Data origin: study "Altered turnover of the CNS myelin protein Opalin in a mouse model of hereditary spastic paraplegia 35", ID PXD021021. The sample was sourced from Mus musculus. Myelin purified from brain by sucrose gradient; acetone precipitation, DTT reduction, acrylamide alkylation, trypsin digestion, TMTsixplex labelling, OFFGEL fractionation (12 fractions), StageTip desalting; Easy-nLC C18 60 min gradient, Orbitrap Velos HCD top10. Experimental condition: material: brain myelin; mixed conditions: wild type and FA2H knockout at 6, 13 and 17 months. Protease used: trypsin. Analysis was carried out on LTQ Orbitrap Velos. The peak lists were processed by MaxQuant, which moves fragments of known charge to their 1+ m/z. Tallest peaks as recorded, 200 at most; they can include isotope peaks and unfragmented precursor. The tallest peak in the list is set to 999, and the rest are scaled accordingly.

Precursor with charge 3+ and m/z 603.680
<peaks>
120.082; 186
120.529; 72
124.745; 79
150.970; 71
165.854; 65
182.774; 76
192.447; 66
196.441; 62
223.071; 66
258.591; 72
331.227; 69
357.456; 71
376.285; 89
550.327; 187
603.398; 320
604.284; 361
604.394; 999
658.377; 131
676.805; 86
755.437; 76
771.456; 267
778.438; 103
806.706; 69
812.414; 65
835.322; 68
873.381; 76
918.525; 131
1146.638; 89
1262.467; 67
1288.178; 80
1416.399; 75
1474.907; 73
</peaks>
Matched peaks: 376.285 is y1+ +K[TMT6plex] | 550.327 is y2+ +C[Propionamide] | 778.438 is y4+ +DL | 658.377 is b4+ | 771.456 is b5+ +L | 918.525 is b6+ +F | 1146.638 is b8+ +LD | 120.082 is Imm-F
Sequence: [TMT6plex]-GIEELFLDLC[Propionamide]K[TMT6plex] (confident, 99%)
Molecular formula: C77[13C]8H139N15[15N]2O23S
Monoisotopic mass: 1808.0160 Da
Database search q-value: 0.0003
Taxon: Mus musculus
Observed mass: 1808.018 Da
Stretches of unproven order: G1-E4